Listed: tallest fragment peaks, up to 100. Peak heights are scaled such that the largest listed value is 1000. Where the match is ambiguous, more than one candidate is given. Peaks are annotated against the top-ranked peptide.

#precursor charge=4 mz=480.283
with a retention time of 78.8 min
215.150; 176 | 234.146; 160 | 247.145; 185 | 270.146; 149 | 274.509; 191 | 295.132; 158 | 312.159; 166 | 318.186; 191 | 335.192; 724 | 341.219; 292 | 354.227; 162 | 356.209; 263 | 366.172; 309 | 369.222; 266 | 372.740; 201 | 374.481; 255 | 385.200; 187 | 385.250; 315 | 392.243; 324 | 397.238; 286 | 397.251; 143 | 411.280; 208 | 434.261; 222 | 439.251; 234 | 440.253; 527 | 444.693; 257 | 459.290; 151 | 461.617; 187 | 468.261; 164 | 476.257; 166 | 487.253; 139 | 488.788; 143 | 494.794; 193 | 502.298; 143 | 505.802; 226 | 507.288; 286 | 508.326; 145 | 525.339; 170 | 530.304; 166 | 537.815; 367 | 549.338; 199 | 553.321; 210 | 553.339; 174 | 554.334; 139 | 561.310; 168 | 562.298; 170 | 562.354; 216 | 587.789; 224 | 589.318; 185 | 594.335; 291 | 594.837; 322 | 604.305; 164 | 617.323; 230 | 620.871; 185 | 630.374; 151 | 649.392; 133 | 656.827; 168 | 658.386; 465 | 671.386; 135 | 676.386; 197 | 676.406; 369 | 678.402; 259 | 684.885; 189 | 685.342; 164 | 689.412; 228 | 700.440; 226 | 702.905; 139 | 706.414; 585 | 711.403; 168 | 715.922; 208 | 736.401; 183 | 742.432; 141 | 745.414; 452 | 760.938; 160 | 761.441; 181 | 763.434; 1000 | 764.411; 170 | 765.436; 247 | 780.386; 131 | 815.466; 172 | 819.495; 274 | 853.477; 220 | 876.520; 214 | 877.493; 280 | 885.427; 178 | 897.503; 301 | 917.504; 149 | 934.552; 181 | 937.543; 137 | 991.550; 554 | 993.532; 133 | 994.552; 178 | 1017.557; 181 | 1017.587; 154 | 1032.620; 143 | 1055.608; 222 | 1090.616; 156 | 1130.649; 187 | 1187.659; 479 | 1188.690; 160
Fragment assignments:
m/z 234.146: y2
m/z 312.159: internal PVD
m/z 335.192: y3
m/z 341.219: b3
m/z 434.261: y4
m/z 439.251: y11+++
m/z 440.253: internal KPVD
m/z 594.335: y10++
m/z 594.837: y10++ M+1
m/z 658.386: y11++
m/z 676.406: y5
m/z 745.414: y6-H2O
m/z 763.434: y6
m/z 876.520: y7
m/z 877.493: b15-H2O++
m/z 991.550: y8
m/z 1090.616: y9
m/z 1187.659: y10
Best match: VQIVYKPVDLSK[GG]VTSK [85%]
Mods: a diglycine remnant of ubiquitin on K12; Elemental formula: C87H148N22O26; Calculated monoisotopic mass: 1917.0935 Da; Share of listed intensity explained: 30%; Backbone bonds with an ion: 11 of 15; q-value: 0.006; Taxon: Homo sapiens; Neutral mass: 1917.103 Da

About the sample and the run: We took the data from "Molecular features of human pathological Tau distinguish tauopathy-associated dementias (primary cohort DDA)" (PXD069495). This one is from Homo sapiens. Conditions of this sample: material: cerebral cortex; clinical group: Alzheimer disease; extract: sarkosyl-insoluble fraction. Proteins were subjected to digestion with trypsin. Analysis was carried out on timsTOF Pro.